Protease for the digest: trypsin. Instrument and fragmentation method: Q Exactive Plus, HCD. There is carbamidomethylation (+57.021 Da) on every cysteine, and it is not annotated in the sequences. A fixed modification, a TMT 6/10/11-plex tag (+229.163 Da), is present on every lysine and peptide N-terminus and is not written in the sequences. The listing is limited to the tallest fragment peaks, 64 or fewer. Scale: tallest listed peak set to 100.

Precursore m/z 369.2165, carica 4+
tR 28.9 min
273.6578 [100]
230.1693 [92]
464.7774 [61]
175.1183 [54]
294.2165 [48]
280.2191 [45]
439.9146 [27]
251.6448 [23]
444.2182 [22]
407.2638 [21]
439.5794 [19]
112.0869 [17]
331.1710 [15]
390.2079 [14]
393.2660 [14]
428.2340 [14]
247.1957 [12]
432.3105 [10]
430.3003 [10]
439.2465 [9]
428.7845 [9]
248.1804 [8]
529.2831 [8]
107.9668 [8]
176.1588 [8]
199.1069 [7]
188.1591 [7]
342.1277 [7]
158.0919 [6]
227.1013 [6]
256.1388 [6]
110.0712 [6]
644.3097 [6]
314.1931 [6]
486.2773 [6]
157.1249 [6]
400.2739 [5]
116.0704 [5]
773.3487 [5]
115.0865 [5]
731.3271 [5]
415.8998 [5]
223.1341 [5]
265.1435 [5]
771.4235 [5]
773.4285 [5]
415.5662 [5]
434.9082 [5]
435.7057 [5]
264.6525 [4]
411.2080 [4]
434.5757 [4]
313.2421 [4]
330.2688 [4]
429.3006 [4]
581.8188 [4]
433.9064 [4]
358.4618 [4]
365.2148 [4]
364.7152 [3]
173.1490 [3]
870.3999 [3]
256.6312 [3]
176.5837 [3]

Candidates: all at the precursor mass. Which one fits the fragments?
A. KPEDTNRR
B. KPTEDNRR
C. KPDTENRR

Result: A, KPEDTNRR.

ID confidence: 0.99
Ion assignments:
y1: 175.1183
y3²⁺: 223.1341
y4²⁺: 273.6578
y5²⁺: 331.1710
y7²⁺: 444.2182
b1²⁺: 294.2165
b3²⁺: 407.2638
b4²⁺: 464.7774
y1-NH3: 158.0919
y2-NH3: 314.1931
y3-NH3: 428.2340
y4-NH3: 529.2831
y4-H2O²⁺: 264.6525
y4-NH3²⁺: 265.1435
y5-NH3: 644.3097
y6-NH3: 773.3487
y7-NH3: 870.3999
y7-NH3²⁺: 435.7057
p-H2O⁴⁺: 364.7152
internal-PE-CO: 199.1069
internal-PE: 227.1013
internal-PED: 342.1277
immonium R-NH3: 112.0869
tag ion: 230.1693